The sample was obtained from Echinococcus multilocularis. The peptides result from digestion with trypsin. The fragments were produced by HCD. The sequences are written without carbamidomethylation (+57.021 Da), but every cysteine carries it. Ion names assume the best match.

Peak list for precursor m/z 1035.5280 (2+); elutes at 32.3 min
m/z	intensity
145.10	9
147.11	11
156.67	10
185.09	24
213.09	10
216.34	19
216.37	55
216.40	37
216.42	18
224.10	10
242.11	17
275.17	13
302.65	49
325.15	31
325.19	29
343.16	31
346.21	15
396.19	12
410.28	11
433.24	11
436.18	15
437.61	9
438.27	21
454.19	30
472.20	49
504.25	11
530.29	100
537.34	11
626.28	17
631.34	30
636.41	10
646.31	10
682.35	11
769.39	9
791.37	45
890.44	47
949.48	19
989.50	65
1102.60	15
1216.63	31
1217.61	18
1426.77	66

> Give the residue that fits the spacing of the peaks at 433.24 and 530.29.
The spacing of 97.05 matches proline (P), whose residue mass is 97.05.

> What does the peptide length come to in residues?
Residues: 21.

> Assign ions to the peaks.
* 147.11 = y1 +K
* 275.17 = y3 +GA
* 346.21 = y4 +A
* 433.24 = y5 +S
* 530.29 = y6 +P
* 631.34 = y7 +T
* 791.37 = y8 +C
* 890.44 = y9 +V
* 989.50 = y10 +V
* 1102.60 = y11 +I
* 1216.63 = y12 +N
* 1426.77 = y14 +PI
* 949.48 = y19++
* 396.19 = b5-H2O
* 626.28 = b7-H2O
* 145.10 = a2
* 185.09 = internal-PS
* 224.10 = internal-PSG-H2O
* 242.11 = internal-PSG
* 325.19 = internal-PIN
* 343.16 = internal-PSGT
* 438.27 = internal-PINI
* 472.20 = internal-PSGTE
* 537.34 = internal-PINIV
* 636.41 = internal-PINIVV

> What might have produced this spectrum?
- TAPSGTEPINIVVCTPSAGAK 99%

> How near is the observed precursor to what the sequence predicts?
Against the calculated m/z of 1035.5304, the error is -2.3 ppm.